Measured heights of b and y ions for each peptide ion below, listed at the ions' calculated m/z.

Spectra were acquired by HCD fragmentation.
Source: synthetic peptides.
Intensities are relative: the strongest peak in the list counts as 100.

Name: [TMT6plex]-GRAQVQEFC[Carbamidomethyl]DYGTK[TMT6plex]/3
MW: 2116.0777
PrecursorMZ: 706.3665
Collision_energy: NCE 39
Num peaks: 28
222.150 19 b2++
257.669 8 b3++
321.698 24 b4++
371.232 15 b5++
376.276 71 y1+
435.261 57 b6++
443.293 8 b2+
477.323 37 y2+
499.783 91 b7++
514.330 11 b3+
534.345 100 y3+
573.317 20 b8++
642.388 6 b4+
653.332 9 b9++
697.408 62 y4+
710.846 83 b10++
741.457 8 b5+
792.377 4 b11++
812.435 25 y5+
820.888 5 b12++
869.515 7 b6+
871.412 1 b13++
972.466 22 y6+
998.558 13 b7+
1119.534 9 y7+
1145.626 3 b8+
1248.577 3 y8+
1420.684 4 b10+

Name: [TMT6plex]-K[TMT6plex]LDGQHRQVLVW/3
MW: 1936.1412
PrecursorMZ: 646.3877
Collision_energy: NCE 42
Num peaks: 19
205.097 82 y1+
294.218 30 b1++
304.166 12 y2+
350.760 7 b2++
408.273 100 b3++
436.784 7 b4++
469.272 30 y7++
500.813 41 b5++
569.343 62 b6++
587.428 24 b1+
647.393 37 b7++
711.422 19 b8++
760.957 30 b9++
815.539 32 b3+
817.499 13 b10++
872.561 6 b4+
937.537 7 y7+
1000.619 8 b5+
1122.617 25 y9+

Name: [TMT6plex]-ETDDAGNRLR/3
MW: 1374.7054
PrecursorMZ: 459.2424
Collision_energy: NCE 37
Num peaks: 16
175.119 39 y1+
288.203 9 y2+
308.188 4 y5++
343.706 100 y6++
359.213 12 b1+
401.220 21 y7++
460.260 11 b2+
509.257 11 y9++
544.762 8 b8++
575.287 42 b3+
615.369 4 y5+
686.406 2 y6+
690.314 81 b4+
761.352 4 b5+
818.373 4 b6+
932.416 2 b7+

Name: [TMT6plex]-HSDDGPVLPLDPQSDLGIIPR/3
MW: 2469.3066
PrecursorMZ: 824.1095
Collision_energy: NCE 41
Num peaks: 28
175.119 16 y1+
184.118 1 b1++
272.172 35 y2+
285.148 5 b3++
342.661 7 b4++
367.229 32 b1+
371.172 44 b5++
385.256 17 y3+
419.698 96 b6++
454.261 9 b2+
469.232 7 b7++
498.340 5 y4+
548.311 4 y10++
555.361 18 y5+
569.288 23 b3+
668.445 62 y6+
684.315 55 b4+
741.336 99 b5+
783.472 10 y7+
838.389 10 b6+
870.504 24 y8+
937.458 38 b7+
998.563 9 y9+
1050.542 15 b8+
1095.616 100 y10+
1210.643 7 y11+
1375.706 2 b11+
1420.779 8 y13+